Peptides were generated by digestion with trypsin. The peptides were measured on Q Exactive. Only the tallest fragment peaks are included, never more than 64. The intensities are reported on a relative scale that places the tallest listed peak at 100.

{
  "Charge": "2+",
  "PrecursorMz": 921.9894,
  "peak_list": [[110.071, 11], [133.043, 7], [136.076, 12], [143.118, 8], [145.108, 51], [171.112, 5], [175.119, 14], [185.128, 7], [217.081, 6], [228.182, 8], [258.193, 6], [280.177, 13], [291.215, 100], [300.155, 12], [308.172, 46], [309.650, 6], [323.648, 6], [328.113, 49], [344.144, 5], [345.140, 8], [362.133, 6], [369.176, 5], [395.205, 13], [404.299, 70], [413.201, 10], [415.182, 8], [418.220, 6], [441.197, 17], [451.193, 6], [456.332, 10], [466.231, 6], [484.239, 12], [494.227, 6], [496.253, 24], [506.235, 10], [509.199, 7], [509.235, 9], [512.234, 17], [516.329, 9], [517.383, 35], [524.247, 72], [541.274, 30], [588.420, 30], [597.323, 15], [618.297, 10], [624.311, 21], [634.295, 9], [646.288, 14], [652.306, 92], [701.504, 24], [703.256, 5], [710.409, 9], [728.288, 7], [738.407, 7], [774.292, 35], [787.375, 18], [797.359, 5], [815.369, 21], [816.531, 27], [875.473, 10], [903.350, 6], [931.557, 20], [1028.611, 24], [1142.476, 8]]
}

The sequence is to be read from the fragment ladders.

For precursor m/z 921.9894 and charge 2+: neutral mass 1841.964 Da.

y ladder (C-terminus first), start = water + proton (19.018):
y1 291.215: +272.197 = K(+144.10)
y2 404.299: +113.084 = L/I
y3 517.383: +113.084 = L/I
y4 588.420: +71.037 = A
y5 701.504: +113.084 = L/I
y6 816.531: +115.027 = D
y7 931.557: +115.026 = a mass that would fit D
y8 1028.611: +97.054 = P
MH+ exceeds the last y ion by 814.36, corresponding to a gap, not read here

The b-ion series, read from the N-terminus, with a start of 1.007 (one proton):
b1 308.172: +307.165 = Y with the terminal +144.10
b2 395.205: +87.033 = S
b3 524.247: +129.042 = E
b4 652.306: +128.059 = Q
b5 815.369: +163.063 = Y
b ion 1142.476: +327.107 = a gap, not read here

The steps fix [+144.1021]-YSEQYP<gap 115.026>DLALLK[+144.1021], where a mass stands for residues that they leave open. Mass does not tell L from I, so L stands for either.

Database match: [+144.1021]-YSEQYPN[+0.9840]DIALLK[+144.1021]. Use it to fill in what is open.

Gap 115.026 -> N[+0.9840] (115.027)
The peptide's calculated mass is 1841.965 Da.

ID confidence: 0.99
Identified fragments: y1 = 291.215 | y2 = 404.299 | y3 = 517.383 | y4 = 588.420 | y5 = 701.504 | y6 = 816.531 | y7 = 931.557 | y8 = 1028.611 | b1 = 308.172 | b2 = 395.205 | b3 = 524.247 | b4 = 652.306 | b5 = 815.369 | b8 = 1142.476 | b3-H2O = 506.235 | b4-H2O = 634.295 | b5-H2O = 797.359 | a1 = 280.177 | a3 = 496.253 | a4 = 624.311 | a5 = 787.375 | internal IA = 185.128 | internal SE = 217.081 | internal DIA = 300.155 | internal PN[+0.9840]D = 328.113 | internal N[+0.9840]DI = 344.144 | internal SEQ = 345.140 | internal N[+0.9840]DIA = 415.182 | internal PN[+0.9840]DI = 441.197 | internal PN[+0.9840]DIA = 512.234 | immonium Y = 136.076 | tag ion = 145.108